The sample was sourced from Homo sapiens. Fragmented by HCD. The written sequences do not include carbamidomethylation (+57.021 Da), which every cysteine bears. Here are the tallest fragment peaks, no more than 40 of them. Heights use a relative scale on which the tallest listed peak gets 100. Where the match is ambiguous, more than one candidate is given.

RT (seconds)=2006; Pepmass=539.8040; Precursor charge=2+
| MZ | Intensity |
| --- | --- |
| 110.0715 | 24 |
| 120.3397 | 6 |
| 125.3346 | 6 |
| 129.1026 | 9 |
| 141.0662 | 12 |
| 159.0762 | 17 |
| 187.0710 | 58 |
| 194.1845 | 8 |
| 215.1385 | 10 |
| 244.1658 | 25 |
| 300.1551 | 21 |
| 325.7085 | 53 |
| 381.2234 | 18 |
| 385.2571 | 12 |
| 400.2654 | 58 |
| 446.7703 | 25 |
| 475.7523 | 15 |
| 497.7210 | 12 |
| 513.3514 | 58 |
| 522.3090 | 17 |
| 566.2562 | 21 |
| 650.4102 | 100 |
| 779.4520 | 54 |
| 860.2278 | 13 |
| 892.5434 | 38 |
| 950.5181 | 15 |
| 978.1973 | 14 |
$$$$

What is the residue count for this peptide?
9 residues.

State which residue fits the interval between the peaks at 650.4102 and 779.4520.
The match is glutamate (E): gap 129.0418, residue mass 129.0426.

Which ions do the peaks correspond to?
ion	m/z
imm. H	110.07
y1-H2O+	129.10
a2+	159.08
b2+	187.07
y2+	244.17
b3+	300.16
y5++	325.71
y6-H2O++	381.22
y3+	400.27
y7++	446.77
y4+	513.35
b5+	566.26
y5+	650.41
y6+	779.45
y7+	892.54

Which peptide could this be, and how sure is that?
GELEHIRPK (prob. 0.99)

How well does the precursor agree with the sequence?
The error is +0.3 ppm relative to the theoretical m/z of 539.8038.

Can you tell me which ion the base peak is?
The annotation at m/z 650.4102 is y5+, which stands for the last 5 residues (HIRPK), charge 1+.

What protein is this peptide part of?
Platelet-activating factor acetylhydrolase IB subunit alpha1 (PAFAH1B3, Q15102), residues 87 to 95.

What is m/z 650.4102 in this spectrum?
For m/z 650.4102, the assignment is y5+: the last 5 residues (HIRPK), charge 1+.